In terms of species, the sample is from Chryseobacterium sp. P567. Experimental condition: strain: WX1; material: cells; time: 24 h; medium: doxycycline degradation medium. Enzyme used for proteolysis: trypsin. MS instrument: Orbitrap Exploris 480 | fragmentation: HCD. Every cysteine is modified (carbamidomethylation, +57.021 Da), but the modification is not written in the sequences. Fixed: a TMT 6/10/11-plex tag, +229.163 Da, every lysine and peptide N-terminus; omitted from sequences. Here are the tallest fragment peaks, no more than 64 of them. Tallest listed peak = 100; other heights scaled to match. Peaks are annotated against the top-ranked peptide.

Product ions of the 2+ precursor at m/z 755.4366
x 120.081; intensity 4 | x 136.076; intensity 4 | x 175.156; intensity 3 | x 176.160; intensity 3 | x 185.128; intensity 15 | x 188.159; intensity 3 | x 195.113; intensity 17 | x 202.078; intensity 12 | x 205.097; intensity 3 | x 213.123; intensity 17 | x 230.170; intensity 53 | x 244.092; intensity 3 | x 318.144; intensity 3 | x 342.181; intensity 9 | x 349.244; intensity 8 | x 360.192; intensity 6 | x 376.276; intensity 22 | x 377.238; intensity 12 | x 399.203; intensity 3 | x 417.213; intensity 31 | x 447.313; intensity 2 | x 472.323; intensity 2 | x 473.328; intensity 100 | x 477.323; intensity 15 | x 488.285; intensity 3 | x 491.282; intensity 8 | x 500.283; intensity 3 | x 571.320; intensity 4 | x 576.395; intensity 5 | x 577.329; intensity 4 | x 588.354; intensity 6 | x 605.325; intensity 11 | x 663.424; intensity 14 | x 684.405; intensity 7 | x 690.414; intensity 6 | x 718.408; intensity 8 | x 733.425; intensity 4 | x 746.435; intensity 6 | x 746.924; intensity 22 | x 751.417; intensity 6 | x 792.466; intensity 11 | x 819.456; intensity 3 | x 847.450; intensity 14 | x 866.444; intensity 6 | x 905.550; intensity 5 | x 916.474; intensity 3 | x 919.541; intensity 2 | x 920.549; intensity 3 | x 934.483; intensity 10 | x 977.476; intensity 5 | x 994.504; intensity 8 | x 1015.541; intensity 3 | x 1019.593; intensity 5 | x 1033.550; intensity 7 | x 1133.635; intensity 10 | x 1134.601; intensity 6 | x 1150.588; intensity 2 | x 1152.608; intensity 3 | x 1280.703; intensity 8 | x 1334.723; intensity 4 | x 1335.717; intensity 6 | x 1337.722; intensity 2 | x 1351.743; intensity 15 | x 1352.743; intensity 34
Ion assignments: 230.170 = intact tag, 376.276 = y1, 746.924 = parent-NH3²⁺, 477.323 = y2, 847.450 = b5, 663.424 = y4, 377.238 = b1, 605.325 = b3, 792.466 = y5, 934.483 = b6, 1133.635 = y8, 718.408 = b4, 349.244 = a1, 491.282 = b2, 1033.550 = b7, 746.435 = parent-H2O²⁺, 1134.601 = b8, 690.414 = a4, 905.550 = y6, 576.395 = y3, 1019.593 = y7, 577.329 = a3, 120.081 = immonium F, 1015.541 = b7-H2O, 819.456 = a5, 916.474 = b6-H2O
Best candidate: FNNLESVTK, 99%
Elemental formula: C62[13C]8H114N14[15N]2O20
Error: -1.2 ppm
Neutral mass: 1508.859 Da